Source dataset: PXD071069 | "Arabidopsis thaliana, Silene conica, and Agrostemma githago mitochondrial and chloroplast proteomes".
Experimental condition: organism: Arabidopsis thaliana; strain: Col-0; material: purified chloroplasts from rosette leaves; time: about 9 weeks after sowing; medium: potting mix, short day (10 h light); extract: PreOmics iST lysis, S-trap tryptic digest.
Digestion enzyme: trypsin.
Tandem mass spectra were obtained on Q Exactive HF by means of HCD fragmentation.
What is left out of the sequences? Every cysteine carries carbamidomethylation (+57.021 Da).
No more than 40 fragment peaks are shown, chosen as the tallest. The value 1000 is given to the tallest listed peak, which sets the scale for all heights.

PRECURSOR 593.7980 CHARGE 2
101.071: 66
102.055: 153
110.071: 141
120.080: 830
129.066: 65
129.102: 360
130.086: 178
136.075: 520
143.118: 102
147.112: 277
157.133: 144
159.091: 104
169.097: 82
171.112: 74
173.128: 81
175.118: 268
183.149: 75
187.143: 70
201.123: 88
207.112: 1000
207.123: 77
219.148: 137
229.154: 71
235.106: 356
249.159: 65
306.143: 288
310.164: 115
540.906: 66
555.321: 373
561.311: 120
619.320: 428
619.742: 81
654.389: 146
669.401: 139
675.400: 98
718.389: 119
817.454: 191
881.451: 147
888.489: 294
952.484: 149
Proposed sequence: SFAYVPM[Oxidation]LSR (firm, 99%)
Mods: oxidation on M7
Share of listed intensity explained: 66%
Stretches of unproven order: S1-F2, P6-S9
Peak labels: 175.118 y1 +R | 619.320 y5 | 310.164 y5²⁺ | 718.389 y6 +V | 881.451 y7 +Y | 952.484 y8 +A | 235.106 b2 +SF | 306.143 b3 +A | 555.321 y5-CH4SO | 654.389 y6-CH4SO | 817.454 y7-CH4SO | 888.489 y8-CH4SO | 207.112 a2 | 173.128 internal-LS-CO | 201.123 internal-LS | 120.080 imm F | 136.075 imm Y